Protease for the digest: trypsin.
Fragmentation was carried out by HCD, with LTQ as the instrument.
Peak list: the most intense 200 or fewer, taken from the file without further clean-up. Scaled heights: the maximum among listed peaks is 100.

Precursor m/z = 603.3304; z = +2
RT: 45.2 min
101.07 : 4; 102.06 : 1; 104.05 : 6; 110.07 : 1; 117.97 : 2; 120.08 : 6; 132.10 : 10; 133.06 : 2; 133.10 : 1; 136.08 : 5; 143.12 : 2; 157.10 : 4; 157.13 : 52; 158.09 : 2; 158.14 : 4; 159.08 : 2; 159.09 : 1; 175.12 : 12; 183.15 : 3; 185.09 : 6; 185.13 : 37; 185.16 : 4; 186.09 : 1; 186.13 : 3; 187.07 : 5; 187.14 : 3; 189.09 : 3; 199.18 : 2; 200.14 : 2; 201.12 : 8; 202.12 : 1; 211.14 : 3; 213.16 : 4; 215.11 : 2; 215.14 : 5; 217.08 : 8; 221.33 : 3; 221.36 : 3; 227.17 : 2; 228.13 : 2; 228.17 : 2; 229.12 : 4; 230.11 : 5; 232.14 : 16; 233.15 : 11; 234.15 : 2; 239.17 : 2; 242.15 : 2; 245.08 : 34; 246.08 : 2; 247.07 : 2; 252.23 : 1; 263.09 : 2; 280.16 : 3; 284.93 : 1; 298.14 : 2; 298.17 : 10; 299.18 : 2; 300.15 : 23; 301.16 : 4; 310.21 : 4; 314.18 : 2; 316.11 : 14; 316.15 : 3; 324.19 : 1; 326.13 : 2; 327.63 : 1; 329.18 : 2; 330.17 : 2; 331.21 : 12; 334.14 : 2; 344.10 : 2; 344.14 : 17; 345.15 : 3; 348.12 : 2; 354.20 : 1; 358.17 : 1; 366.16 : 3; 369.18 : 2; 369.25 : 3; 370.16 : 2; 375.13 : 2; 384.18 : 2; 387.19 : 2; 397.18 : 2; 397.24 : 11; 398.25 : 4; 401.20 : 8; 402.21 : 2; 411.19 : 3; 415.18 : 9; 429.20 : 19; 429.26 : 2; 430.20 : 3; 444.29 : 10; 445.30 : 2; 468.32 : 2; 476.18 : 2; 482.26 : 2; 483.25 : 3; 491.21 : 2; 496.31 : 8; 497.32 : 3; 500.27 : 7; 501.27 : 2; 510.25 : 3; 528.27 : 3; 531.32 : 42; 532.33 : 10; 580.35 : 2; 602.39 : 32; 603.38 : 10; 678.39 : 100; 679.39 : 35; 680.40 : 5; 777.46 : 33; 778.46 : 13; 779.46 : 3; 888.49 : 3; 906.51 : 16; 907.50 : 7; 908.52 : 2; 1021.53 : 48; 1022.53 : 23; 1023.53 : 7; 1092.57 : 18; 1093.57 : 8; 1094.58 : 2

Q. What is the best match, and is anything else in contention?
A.
  LADEVFSIVGR	almost certain

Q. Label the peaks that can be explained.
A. 678.39 y6; 157.13 a2; 1021.53 y9; 531.32 y5; 185.13 b2; 679.39 y6 iso1; 245.08 DE internal; 777.46 y7; 1022.53 y9 iso1; 300.15 b3; 429.20 b4; 1092.57 y10; 344.14 DEV internal; 232.14 y2; 906.51 y8; 316.11 ADE internal; 778.46 y7 iso1; 175.12 y1; 331.21 y3; 444.29 y4; 532.33 y5 iso1; 415.18 ADEV internal; 401.20 a4; 1093.57 y10 iso1; 217.08 DE-CO internal; 201.12 SI internal; 907.50 y8 iso1; 1023.53 y9 iso2; 500.27 a5; 120.08 imm(F); 187.07 AD internal; 680.40 y6 iso2; 229.12 EV internal; 157.10 VG internal; 301.16 b3 iso1; 158.14 a2 iso1; 213.16 IV internal; 185.16 IV-CO internal; 888.49 y8-H2O; 528.27 b5; 345.15 DEV internal iso1; 411.19 b4-H2O; 186.13 b2 iso1; 779.46 y7 iso2; 430.20 b4 iso1; 510.25 b5-H2O; 314.18 y3-NH3; 326.13 DEV-H2O internal; 246.08 DE internal iso1; 402.21 a4 iso1; 491.21 DEVF internal; 215.11 y2-NH3; 445.30 y4 iso1; 158.09 y1-NH3; 501.27 a5 iso1; 159.08 AD-CO internal; 102.06 imm(E); 202.12 SI internal iso1

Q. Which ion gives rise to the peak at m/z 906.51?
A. m/z 906.51 is assigned as y8, that is, the last 8 residues (EVFSIVGR), charge 1+.